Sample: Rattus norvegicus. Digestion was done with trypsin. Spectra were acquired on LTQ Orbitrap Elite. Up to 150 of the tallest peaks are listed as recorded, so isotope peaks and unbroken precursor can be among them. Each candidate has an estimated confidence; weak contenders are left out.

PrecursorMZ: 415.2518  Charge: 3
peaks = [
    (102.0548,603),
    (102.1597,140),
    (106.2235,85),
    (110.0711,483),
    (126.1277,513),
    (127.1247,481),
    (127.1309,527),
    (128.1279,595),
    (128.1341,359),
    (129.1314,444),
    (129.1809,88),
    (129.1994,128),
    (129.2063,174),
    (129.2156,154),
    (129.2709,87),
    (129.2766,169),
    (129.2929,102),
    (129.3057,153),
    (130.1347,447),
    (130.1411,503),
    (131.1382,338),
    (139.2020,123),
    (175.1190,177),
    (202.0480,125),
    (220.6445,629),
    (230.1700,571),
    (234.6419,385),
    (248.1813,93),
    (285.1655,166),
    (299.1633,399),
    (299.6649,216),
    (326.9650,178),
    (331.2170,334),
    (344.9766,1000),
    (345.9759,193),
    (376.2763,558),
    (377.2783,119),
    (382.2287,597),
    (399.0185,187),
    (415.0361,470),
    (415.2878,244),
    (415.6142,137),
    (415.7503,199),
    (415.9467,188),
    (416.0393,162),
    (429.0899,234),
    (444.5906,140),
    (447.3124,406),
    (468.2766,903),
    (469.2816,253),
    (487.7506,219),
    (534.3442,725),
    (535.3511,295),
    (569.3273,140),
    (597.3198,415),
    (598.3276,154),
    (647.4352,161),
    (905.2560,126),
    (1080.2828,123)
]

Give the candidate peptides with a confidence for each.
(tmt)-THEISAK(tmt) (secure, 99%)

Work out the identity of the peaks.
m/z 102.0548: imm. E
m/z 110.0711: imm. H
m/z 126.1277: tag reporter
m/z 127.1247: tag reporter
m/z 127.1309: tag reporter
m/z 128.1279: tag reporter
m/z 128.1341: tag reporter
m/z 129.1314: tag reporter
m/z 130.1347: tag reporter
m/z 130.1411: tag reporter
m/z 131.1382: tag reporter
m/z 230.1700: whole tag
m/z 234.6419: b2^2+
m/z 299.1633: b3^2+
m/z 299.6649: b3^2+ iso1
m/z 331.2170: b1
m/z 376.2763: y1
m/z 377.2783: y1 iso1
m/z 447.3124: y2
m/z 468.2766: b2
m/z 469.2816: b2 iso1
m/z 534.3442: y3
m/z 535.3511: y3 iso1
m/z 569.3273: a3
m/z 597.3198: b3
m/z 598.3276: b3 iso1
m/z 647.4352: y4

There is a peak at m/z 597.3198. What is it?
m/z 597.3198 is assigned as b3, that is, the first 3 residues (THE), charge 1+.

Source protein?
Heat shock protein 105 kDa (Hsph1, Q66HA8), residues 783 to 789.